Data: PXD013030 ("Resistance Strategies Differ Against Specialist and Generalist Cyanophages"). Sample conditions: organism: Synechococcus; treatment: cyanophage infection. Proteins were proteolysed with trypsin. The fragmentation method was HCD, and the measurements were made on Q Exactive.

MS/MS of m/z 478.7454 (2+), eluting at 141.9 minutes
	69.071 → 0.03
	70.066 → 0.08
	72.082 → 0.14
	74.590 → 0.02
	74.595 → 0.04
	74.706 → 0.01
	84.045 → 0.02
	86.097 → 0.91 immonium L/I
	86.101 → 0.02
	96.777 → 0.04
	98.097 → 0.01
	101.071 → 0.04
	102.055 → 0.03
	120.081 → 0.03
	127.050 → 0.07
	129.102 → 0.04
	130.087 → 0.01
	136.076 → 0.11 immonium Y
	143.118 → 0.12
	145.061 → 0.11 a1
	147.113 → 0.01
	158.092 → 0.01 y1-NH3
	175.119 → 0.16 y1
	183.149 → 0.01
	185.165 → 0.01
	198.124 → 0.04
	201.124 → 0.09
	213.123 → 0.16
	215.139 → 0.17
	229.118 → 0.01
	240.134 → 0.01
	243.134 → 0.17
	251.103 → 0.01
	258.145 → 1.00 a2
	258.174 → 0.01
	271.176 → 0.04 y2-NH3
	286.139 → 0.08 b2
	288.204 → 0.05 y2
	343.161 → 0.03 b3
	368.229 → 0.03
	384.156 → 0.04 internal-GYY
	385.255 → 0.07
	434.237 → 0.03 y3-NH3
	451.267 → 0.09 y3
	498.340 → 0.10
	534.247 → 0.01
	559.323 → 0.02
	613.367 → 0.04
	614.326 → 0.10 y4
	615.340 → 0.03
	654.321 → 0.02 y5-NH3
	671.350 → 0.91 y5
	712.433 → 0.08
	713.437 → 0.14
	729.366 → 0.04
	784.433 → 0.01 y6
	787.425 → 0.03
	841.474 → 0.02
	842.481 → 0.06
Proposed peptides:
* [+57.0215]-DIGYYLR: 80%
* D[+57.0215]IGYYLR: 10%
These differ only in where the modification sits.